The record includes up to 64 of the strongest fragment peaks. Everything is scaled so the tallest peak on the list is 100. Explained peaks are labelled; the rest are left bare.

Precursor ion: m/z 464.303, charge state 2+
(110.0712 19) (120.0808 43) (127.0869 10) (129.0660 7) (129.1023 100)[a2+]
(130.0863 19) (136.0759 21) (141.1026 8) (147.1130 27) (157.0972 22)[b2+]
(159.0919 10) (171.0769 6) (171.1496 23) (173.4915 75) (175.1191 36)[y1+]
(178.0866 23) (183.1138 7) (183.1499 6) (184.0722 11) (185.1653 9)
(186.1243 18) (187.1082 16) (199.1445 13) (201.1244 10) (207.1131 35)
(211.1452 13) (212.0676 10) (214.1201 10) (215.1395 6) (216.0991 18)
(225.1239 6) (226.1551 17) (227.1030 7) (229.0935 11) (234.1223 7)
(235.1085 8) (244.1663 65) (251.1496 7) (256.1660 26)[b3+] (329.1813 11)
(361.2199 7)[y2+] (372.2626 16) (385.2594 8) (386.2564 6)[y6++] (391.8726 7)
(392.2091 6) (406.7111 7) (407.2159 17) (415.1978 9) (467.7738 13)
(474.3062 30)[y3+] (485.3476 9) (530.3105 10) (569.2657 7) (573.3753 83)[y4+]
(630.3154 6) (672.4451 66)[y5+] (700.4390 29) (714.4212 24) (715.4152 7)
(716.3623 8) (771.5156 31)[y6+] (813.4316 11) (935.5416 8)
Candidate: GVVVVIK(+58.01)R, likely, 75%

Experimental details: Sample source (organism): Homo sapiens. Sample details: material: immortalized podocytes, streptavidin pulldown; treatment: BioID bait Cdc42; genotype: wild type. Protein digestion was performed with trypsin. Data were collected on Orbitrap Fusion.